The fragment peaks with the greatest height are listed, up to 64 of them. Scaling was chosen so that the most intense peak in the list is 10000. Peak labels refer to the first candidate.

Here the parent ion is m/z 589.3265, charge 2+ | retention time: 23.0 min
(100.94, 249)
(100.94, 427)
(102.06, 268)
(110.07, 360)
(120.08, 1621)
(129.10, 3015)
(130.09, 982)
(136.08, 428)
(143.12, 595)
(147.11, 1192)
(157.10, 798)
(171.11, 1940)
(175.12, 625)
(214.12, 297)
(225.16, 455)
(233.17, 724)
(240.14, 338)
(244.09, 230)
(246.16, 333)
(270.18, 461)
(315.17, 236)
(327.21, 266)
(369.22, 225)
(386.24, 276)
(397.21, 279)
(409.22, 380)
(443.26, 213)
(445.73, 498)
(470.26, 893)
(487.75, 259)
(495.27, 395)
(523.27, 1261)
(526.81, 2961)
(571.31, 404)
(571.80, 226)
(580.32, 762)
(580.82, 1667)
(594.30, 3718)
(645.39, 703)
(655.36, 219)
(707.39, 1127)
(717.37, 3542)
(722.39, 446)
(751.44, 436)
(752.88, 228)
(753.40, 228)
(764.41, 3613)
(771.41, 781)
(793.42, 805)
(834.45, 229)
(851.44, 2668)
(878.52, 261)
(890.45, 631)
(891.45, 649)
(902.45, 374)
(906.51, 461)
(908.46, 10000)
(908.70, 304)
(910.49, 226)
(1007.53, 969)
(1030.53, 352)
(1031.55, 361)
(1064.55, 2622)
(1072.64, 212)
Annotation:
175.12,y1
246.16,y2
409.22,y3
523.27,y4
594.30,y5
707.39,y6
764.41,y7
851.44,y8
908.46,y9
1007.53,y10
1064.55,y11
171.11,b2
270.18,b3
327.21,b4
890.45,y9-H2O
445.73,y9-H2O^2+
495.27,y10-H2O^2+
143.12,a2
580.32,p-H2O^2+
129.10,internal GV-CO
157.10,internal GV
214.12,internal GVG
315.17,internal GSGL
136.08,immonium Y
Peptide call: LGVGSGLANYAR (99%)
Chemical formula: C51H84N16O16 | Monoisotopic mass: 1176.6251 Da | Error: +11.3 ppm | Intensity explained: 60% | Protein: MFS transporter (C3Y92_12800, A0A4P6HLI9) | Protein positions: 396-407 | Measured neutral mass: 1176.638 Da

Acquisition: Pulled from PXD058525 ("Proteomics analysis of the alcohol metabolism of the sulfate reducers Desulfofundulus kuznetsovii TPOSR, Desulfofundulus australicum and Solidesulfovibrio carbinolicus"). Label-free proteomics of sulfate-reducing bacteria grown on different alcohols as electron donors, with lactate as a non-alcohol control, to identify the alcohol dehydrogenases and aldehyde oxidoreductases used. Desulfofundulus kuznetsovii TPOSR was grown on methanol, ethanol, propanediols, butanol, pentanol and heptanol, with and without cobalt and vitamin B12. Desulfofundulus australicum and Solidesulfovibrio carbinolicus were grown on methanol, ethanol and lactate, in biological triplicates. Protease: trypsin. How were the spectra acquired? On Orbitrap Exploris 480, using HCD.